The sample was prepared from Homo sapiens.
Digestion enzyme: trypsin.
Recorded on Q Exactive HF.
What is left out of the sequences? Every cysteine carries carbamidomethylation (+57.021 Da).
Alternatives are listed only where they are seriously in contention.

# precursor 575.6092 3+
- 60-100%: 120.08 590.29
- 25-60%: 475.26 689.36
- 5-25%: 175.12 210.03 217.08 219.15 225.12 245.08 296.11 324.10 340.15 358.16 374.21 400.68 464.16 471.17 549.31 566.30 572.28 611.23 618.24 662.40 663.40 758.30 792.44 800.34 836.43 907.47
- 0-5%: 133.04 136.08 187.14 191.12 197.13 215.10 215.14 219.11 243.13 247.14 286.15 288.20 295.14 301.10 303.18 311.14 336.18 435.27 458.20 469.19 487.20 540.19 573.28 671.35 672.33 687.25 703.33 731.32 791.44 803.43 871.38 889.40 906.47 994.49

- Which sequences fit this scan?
  CYFFLSAFVDTAQR 99%

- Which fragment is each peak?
  120.08 (immonium F) | 133.04 (a_1) | 136.08 (immonium Y) | 175.12 (y_1) | 191.12 (int(AF-CO)) | 215.10 (int(VD)) | 217.08 (int(DT)) | 219.11 (int(AF)) | 219.15 (int(FV-CO)) | 247.14 (int(FV)) | 286.15 (y_2-NH3) | 295.14 (int(FF)) | 296.11 (a_2) | 303.18 (y_2) | 311.14 (int(YF)) | 324.10 (b_2) | 336.18 (y_6-H2O++) | 374.21 (y_3) | 471.17 (b_3) | 475.26 (y_4) | 572.28 (y_5-H2O) | 590.29 (y_5) | 618.24 (b_4) | 671.35 (y_6-H2O) | 672.33 (y_6-NH3) | 689.36 (y_6) | 703.33 (a_5) | 731.32 (b_5) | 800.34 (b_6-H2O) | 836.43 (y_7) | 871.38 (b_7-H2O) | 889.40 (b_7) | 907.47 (y_8) | 994.49 (y_9)

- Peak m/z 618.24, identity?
  m/z 618.24 is identified as b_4, representing the first 4 residues (CYFF), charge 1+.

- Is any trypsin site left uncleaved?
  Zero missed sites.

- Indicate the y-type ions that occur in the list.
  y1, y2, y3, y4, y5, y6, y7, y8 and y9.